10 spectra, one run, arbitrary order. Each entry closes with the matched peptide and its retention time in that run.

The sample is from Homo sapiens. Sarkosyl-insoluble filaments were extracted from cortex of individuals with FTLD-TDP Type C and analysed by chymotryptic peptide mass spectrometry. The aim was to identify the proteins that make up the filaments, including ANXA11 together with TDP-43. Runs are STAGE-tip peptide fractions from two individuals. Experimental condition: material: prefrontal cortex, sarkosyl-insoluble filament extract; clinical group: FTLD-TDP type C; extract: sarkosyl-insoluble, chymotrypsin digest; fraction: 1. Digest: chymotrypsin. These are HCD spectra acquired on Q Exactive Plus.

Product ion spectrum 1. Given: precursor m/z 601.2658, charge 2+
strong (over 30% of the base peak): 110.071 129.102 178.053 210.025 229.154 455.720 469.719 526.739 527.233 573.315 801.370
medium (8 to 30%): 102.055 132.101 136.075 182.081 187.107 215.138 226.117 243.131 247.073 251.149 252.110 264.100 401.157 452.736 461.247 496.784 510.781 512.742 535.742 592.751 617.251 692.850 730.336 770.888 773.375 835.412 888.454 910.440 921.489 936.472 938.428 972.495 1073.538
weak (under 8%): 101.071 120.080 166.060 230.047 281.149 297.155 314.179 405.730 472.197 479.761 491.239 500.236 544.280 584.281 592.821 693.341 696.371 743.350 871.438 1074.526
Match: SDREEIAHNM, probability 99%
Peak identities: 102.06: Imm-E, 110.07: Imm-H, 247.07: y2-NH3, 264.10: y2, 401.16: y3, 469.72: b8 2+, 472.20: y4, 500.24: y8 2+, 526.74: b9 2+, 592.75: prec-NH3 2+, 617.25: b5, 730.34: b6, 773.38: a7, 801.37: b7, 910.44: a8, 938.43: b8
RT (min): 22.2

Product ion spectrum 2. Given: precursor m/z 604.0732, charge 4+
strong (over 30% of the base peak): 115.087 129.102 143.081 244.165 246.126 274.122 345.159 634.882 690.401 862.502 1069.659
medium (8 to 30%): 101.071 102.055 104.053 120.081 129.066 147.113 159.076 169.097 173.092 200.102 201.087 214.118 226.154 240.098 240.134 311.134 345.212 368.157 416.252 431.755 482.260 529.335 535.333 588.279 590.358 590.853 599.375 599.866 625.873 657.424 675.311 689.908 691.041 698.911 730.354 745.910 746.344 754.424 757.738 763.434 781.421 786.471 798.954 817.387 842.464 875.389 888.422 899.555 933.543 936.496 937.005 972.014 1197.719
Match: AAAEKAGMSAEQAQGLLEKIATPK, probability 99%
Peak identities: 101.07: Imm-Q, 102.06: Imm-E, 104.05: Imm-M, 115.09: a2, 129.07: int. AG, 129.10: y1-H2O, 143.08: b2, 147.11: y1, 159.08: int. SA, 173.09: int. AT, 200.10: int. QA, 201.09: int. AE, 214.12: b3, 226.15: y2-H2O, 244.17: y2, 345.21: y3, 416.25: y4, 529.34: y5, 535.33: y10 2+, 590.36: y11-H2O 2+, 590.85: y11-NH3 2+, 625.87: y12-H2O 2+, 634.88: y12 2+, 657.42: y6, 689.91: y13-H2O 2+, 690.40: y13-NH3 2+, 691.04: y20 3+, 698.91: y13 2+, 730.35: b8, 754.42: y14-H2O 2+, 757.74: y22 3+, 763.43: y14 2+, 781.42: y23 3+, 786.47: y7, 798.95: y15 2+, 817.39: b9, 842.46: y16 2+, 888.42: b10, 899.56: y8, 936.50: y18 2+, 937.01: y18 2+ isotope, 972.01: y19 2+, 1069.66: y10, 1197.72: y11
RT (min): 89.3

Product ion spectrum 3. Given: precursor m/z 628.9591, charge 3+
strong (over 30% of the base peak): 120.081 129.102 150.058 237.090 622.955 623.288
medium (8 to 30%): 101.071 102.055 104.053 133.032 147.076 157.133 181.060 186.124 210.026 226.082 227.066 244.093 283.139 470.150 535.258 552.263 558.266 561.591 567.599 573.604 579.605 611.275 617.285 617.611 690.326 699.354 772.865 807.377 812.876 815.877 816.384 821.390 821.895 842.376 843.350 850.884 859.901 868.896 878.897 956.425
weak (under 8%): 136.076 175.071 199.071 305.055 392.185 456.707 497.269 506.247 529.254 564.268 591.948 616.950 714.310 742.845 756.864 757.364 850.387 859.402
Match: QDEDGKKQLEKDFSSM, probability 99%
Peak identities: 101.07: a1, 102.06: Imm-E, 104.05: Imm-M, 120.08: Imm-F, 147.08: int. SS-CO, 150.06: y1, 175.07: int. SS, 186.12: int. GK, 226.08: b2-H2O, 227.07: b2-NH3, 237.09: y2, 244.09: b2, 392.19: b7-H2O 2+, 456.71: b8-NH3 2+, 470.15: b4-H2O, 622.96: prec-H2O 3+, 623.29: prec-NH3 3+, 699.35: y12 2+, 714.31: y6, 756.86: y13 2+, 757.36: y13 2+ isotope, 772.87: b13-NH3 2+, 812.88: y14-NH3 2+, 815.88: b14-H2O 2+, 816.38: b14-NH3 2+, 821.39: y14 2+, 821.90: y14 2+ isotope, 843.35: y7, 859.40: b15-H2O 2+, 859.90: b15-NH3 2+, 878.90: y15 2+, 956.43: y8
RT (min): 56.9

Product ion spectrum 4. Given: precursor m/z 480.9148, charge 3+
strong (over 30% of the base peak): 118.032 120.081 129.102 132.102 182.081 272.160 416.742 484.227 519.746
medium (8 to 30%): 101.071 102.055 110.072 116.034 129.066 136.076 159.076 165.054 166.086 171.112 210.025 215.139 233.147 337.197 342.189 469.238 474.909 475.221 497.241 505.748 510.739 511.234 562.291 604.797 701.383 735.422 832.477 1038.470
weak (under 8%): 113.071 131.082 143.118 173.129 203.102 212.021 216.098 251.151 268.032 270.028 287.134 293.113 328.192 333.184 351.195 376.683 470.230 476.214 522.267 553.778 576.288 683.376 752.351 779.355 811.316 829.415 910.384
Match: KVEEEHTNAIGTL, probability 99%
Peak identities: 102.06: Imm-E, 110.07: Imm-H, 132.10: y1, 215.14: y2-H2O, 233.15: y2, 272.16: y3-H2O, 287.13: int. TNA, 376.68: b6 2+, 474.91: prec-H2O 3+, 475.22: b8-H2O 2+, 484.23: b8 2+, 510.74: b9-H2O 2+, 511.23: b9-NH3 2+, 519.75: b9 2+, 576.29: b10 2+, 604.80: b11 2+, 752.35: b6, 1038.47: b9
RT (min): 39.0

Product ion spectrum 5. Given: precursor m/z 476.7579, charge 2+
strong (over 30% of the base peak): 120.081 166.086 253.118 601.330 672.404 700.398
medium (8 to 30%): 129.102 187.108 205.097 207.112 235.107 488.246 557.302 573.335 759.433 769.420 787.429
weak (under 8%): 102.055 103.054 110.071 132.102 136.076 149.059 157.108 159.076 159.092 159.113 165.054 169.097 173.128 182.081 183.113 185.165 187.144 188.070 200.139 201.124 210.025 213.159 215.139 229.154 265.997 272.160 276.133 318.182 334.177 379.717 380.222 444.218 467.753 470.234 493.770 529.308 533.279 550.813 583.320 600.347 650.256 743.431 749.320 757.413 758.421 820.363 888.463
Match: RETTIVSF, probability 99%
Peak identities: 102.06: Imm-E, 120.08: Imm-F, 159.11: int. VS-CO, 166.09: y1, 169.10: int. VS-H2O, 185.17: int. IV-CO, 187.11: int. VS, 187.14: int. TI-CO, 213.16: int. IV, 215.14: int. TI, 235.11: y2-H2O, 253.12: y2, 334.18: y3-H2O, 467.75: prec-H2O 2+, 470.23: b4-H2O, 488.25: b4, 573.34: a5, 583.32: b5-H2O, 601.33: b5, 672.40: a6, 700.40: b6, 759.43: a7, 769.42: b7-H2O, 787.43: b7
RT (min): 67.1

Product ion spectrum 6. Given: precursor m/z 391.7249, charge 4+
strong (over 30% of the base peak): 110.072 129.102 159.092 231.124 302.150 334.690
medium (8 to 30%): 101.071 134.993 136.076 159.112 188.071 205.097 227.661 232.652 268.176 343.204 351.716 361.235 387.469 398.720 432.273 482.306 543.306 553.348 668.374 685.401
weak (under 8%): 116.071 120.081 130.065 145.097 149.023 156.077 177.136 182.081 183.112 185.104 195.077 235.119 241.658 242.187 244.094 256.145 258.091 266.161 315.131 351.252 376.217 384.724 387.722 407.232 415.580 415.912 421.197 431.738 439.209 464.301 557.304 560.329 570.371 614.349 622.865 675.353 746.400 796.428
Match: KRITADQALKHPW, probability 99%
Peak identities: 101.07: Imm-Q, 110.07: Imm-H, 159.09: Imm-W, 205.10: y1, 235.12: int. HP, 241.66: b4-NH3 2+, 242.19: int. LK, 244.09: int. DQ, 266.16: int. KH, 268.18: b2-NH3, 302.15: y2, 315.13: int. ADQ, 334.69: b6-NH3 2+, 343.20: b6 2+, 376.22: y6 2+, 387.47: prec-NH3 4+, 387.72: prec-NH3 4+ isotope, 398.72: b7-NH3 2+, 407.23: b7 2+, 421.20: y3-H2O, 439.21: y3, 482.31: b4-NH3, 553.35: b5-NH3, 570.37: b5, 622.87: b11-H2O 2+, 668.37: b6-NH3, 685.40: b6, 796.43: b7-NH3
RT (min): 43.9

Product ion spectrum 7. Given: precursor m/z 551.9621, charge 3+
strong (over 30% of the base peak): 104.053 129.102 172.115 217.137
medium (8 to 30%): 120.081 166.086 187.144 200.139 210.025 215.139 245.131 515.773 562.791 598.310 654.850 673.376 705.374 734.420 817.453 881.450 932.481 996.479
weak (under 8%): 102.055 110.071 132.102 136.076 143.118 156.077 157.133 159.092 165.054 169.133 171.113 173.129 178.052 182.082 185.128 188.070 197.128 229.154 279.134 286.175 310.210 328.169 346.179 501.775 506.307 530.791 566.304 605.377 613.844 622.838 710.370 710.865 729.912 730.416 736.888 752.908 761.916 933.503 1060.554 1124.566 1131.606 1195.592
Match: MLTLAKN(+0.98)M(+15.99)EVRAIF, probability 99%
Peak identities: 102.06: Imm-E, 104.05: Imm-M, 120.08: Imm-F, 157.13: int. LA-CO, 166.09: y1, 185.13: int. LA, 187.14: int. LT-CO, 197.13: int. LT-H2O, 200.14: int. AK, 215.14: int. LT, 217.14: a2, 245.13: b2, 286.18: int. TLA, 328.17: b3-H2O, 346.18: b3, 506.31: y4, 530.79: y9-CH4SO 2+, 562.79: y9 2+, 598.31: y10 2+, 605.38: y5, 654.85: y11 2+, 673.38: y12-CH4SO 2+, 705.37: y12 2+, 729.91: y13-CH4SO 2+, 730.42: y13-CH4SO 2+ isotope, 734.42: y6, 752.91: y13-H2O 2+, 761.92: y13 2+, 817.45: y7-CH4SO, 881.45: y7, 932.48: y8-CH4SO, 996.48: y8, 1124.57: y9, 1131.61: y10-CH4SO
RT (min): 91.3

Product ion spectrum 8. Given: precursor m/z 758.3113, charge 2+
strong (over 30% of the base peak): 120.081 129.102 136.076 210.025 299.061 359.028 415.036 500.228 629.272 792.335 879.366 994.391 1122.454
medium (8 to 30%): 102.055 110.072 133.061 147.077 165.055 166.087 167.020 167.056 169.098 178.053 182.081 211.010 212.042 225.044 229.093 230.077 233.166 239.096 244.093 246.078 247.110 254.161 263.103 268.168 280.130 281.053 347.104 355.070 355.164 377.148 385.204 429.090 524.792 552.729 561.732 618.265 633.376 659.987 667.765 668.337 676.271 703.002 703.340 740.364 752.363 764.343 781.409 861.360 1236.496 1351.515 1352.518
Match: RPMDEYSN(+0.98)QNNF, probability 98%
Peak identities: 102.06: Imm-E, 120.08: Imm-F, 136.08: Imm-Y, 166.09: y1, 229.09: int. NN, 244.09: int. N(+0.98)Q, 254.16: b2, 263.10: y2-NH3, 280.13: y2, 377.15: y3-NH3, 385.20: b3, 500.23: b4, 552.73: b9-H2O 2+, 561.73: b9 2+, 629.27: b5, 764.34: a6, 792.34: b6, 861.36: b7-H2O, 879.37: b7, 994.39: b8, 1122.45: b9, 1236.50: b10
RT (min): 43.7

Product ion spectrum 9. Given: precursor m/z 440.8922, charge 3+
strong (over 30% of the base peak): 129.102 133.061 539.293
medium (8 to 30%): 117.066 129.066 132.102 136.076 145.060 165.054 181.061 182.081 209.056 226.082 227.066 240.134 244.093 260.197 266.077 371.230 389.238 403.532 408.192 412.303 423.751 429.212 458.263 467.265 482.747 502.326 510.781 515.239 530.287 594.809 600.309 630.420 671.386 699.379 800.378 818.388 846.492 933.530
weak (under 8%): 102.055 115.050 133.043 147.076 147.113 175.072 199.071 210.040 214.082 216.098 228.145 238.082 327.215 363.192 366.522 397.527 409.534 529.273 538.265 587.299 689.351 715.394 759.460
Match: DQGSSSEKIQ(+0.98)KL, probability 99%
Peak identities: 102.06: Imm-E, 132.10: y1, 216.10: a2, 226.08: b2-H2O, 227.07: b2-NH3, 244.09: b2, 260.20: y2, 371.23: y6-H2O 2+, 389.24: y3, 423.75: y7 2+, 458.26: y8-H2O 2+, 467.27: y8 2+, 502.33: y4, 510.78: y9 2+, 530.29: y10-H2O 2+, 539.29: y10 2+, 594.81: y11-NH3 2+, 630.42: y5, 759.46: y6, 846.49: y7, 933.53: y8
RT (min): 29.5

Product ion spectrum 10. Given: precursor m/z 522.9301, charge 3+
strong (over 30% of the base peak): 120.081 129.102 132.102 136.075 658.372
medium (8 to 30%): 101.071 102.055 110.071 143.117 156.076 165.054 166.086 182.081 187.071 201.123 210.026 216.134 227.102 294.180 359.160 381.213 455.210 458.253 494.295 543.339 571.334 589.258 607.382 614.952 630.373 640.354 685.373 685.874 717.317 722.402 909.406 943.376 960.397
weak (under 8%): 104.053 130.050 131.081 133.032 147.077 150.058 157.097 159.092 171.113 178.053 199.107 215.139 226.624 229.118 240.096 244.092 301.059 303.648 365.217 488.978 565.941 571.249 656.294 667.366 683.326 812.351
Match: SSREEQQDILSKF, probability 99%
Peak identities: 101.07: Imm-Q, 102.06: Imm-E, 120.08: Imm-F, 147.08: a2, 166.09: y1, 294.18: y2, 359.16: b6 2+, 381.21: y3, 494.30: y4, 571.25: b5-H2O, 589.26: b5, 607.38: y5, 717.32: b6, 722.40: y6, 943.38: b8-NH3, 960.40: b8
RT (min): 70.6